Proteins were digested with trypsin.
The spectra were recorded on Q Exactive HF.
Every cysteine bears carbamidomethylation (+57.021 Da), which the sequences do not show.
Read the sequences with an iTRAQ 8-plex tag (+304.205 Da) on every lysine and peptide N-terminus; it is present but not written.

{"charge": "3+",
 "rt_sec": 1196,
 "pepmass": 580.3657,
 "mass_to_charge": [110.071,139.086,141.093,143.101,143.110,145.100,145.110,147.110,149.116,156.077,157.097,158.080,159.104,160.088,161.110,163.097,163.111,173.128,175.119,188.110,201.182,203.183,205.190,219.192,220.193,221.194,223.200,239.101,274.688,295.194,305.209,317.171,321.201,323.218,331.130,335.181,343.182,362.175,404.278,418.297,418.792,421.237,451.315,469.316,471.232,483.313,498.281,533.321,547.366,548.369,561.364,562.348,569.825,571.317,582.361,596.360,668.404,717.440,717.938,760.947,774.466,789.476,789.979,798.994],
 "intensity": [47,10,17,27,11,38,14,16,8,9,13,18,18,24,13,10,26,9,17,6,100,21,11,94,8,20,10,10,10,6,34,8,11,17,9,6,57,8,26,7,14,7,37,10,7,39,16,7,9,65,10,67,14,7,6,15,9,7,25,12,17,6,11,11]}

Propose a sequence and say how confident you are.
* VKEPEPK | 0.85

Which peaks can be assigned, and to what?
451.315 -> y1; 548.369 -> y2; 274.688 -> y2^2+; 774.466 -> y4; 668.404 -> y6^2+; 404.278 -> b1; 418.792 -> b2^2+; 483.313 -> b3^2+; 596.360 -> b5^2+; 305.209 -> intact tag

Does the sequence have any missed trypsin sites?
Count: 1. Location: after K2.